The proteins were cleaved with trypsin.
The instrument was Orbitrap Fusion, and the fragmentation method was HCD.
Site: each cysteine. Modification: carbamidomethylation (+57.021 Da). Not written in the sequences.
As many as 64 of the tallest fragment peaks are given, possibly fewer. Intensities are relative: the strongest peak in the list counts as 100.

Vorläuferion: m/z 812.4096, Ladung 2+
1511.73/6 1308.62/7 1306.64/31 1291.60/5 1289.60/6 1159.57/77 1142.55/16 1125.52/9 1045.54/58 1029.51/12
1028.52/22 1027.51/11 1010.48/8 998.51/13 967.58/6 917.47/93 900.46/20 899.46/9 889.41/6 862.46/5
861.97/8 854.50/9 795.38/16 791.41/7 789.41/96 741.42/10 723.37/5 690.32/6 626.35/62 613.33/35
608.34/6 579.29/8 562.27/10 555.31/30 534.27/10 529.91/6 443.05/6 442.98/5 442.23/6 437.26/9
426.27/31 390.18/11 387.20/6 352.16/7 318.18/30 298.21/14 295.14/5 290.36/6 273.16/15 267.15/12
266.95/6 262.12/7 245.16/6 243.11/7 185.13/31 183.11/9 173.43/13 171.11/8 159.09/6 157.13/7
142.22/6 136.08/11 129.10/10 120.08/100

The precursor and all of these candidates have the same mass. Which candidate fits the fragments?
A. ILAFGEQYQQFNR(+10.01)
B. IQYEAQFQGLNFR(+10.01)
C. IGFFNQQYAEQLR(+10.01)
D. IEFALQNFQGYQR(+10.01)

Which one? C, IGFFNQQYAEQLR(+10.01). Matched b and y ions per candidate: 2 for A, 1 for B, 13 for C and 1 for D.

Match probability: 99%
Matched peaks:
* 185.13 = y1
* 298.21 = y2
* 426.27 = y3
* 555.31 = y4
* 626.35 = y5
* 789.41 = y6
* 917.47 = y7
* 1045.54 = y8
* 1159.57 = y9
* 1306.64 = y10
* 171.11 = b2
* 318.18 = b3
* 579.29 = b5
* 608.34 = y5-H2O
* 899.46 = y7-H2O
* 1027.51 = y8-H2O
* 1142.55 = y9-NH3
* 1289.60 = y10-NH3
* 562.27 = b5-NH3
* 690.32 = b6-NH3
* 243.11 = int NQ
* 262.12 = int FN
* 267.15 = int FF-CO
* 295.14 = int FF
* 352.16 = int GFF
* 390.18 = int FNQ
* 442.23 = int AEQL
* 120.08 = immonium F
* 136.08 = immonium Y